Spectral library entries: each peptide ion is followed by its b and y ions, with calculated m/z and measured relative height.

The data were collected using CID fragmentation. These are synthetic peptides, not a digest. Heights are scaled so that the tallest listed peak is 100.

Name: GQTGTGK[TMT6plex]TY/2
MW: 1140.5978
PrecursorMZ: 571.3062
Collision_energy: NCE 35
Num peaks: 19
182.081 2 y(1)
186.087 8 b(2)
283.129 18 y(2)
287.135 13 b(3)
344.156 3 b(4)
399.732 3 y(5)^2
428.242 8 y(6)^2
430.245 7 b(7)^2
445.204 13 b(5)
478.766 100 y(7)^2
480.769 29 b(8)^2
502.226 2 b(6)
542.795 2 y(8)^2
640.387 12 y(3)
697.408 42 y(4)
798.456 18 y(5)
855.477 48 y(6)
859.484 27 b(7)
956.525 26 y(7)

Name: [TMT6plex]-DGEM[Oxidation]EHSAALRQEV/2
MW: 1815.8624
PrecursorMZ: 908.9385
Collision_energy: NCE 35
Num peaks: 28
345.197 62 b(1)
375.187 2 y(3)
402.219 6 b(2)
516.219 2 b(7)^2
531.289 53 y(4)
551.737 4 b(8)^2
587.256 8 b(9)^2
643.798 4 b(10)^2
644.373 16 y(5)
678.297 7 b(4)
715.410 28 y(6)
721.848 35 b(11)^2
736.844 21 y(13)^2
785.878 10 b(12)^2
786.447 26 y(7)
807.339 38 b(5)
850.399 100 b(13)^2
873.479 33 y(8)
944.398 15 b(6)
1010.538 72 y(9)
1031.430 8 b(7)
1102.467 8 b(8)
1139.580 13 y(10)
1173.504 9 b(9)
1286.616 25 y(11)
1415.658 2 y(12)
1442.690 1 b(11)
1472.680 49 y(13)

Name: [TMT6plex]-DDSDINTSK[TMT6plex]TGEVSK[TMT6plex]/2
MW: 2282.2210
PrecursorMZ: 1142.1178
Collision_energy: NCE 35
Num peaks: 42
345.197 7 b(1)
376.276 7 y(1)
460.224 27 b(2)
463.308 15 y(2)
547.256 4 b(3)
562.376 18 y(3)
603.877 4 y(7)^2
647.393 4 y(8)^2
662.283 67 b(4)
691.419 4 y(4)
697.916 5 y(9)^2
717.877 1 b(9)^2
748.440 19 y(5)
754.938 10 y(10)^2
768.401 2 b(10)^2
775.367 12 b(5)
796.912 2 b(11)^2
811.480 67 y(11)^2
849.488 24 y(6)
861.433 17 b(12)^2
868.993 2 y(12)^2
889.410 12 b(6)
910.968 9 b(13)^2
912.509 100 y(13)^2
954.484 8 b(14)^2
970.023 76 y(14)^2
990.458 6 b(7)
1077.490 19 b(8)
1206.746 13 y(7)
1293.778 19 y(8)
1394.826 16 y(9)
1434.748 13 b(9)
1508.868 22 y(10)
1535.795 9 b(10)
1592.817 4 b(11)
1621.953 47 y(11)
1721.859 12 b(12)
1736.979 2 y(12)
1820.928 14 b(13)
1824.011 19 y(13)
1907.960 5 b(14)
1939.038 6 y(14)

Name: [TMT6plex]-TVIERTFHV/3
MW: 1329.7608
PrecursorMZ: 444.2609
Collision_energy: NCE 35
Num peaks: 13
255.145 2 y(2)
330.185 4 y(5)^2
331.218 2 b(1)
394.706 7 y(6)^2
402.214 2 y(3)
414.761 6 b(5)^2
430.286 8 b(2)
465.285 4 b(6)^2
503.261 2 y(4)
538.819 77 b(7)^2
543.370 7 b(3)
607.348 100 b(8)^2
672.413 3 b(4)

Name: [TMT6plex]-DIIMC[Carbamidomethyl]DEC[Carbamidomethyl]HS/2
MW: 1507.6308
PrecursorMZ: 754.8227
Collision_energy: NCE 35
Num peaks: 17
243.109 8 y(2)
345.197 15 b(1)
403.139 11 y(3)
404.123 2 y(6)^2
458.281 13 b(2)
532.182 13 y(4)
571.365 29 b(3)
647.209 6 y(5)
702.406 100 b(4)
807.240 9 y(6)
862.436 15 b(5)
938.280 13 y(7)
977.463 68 b(6)
1051.364 7 y(8)
1106.506 56 b(7)
1164.448 8 y(9)
1266.537 72 b(8)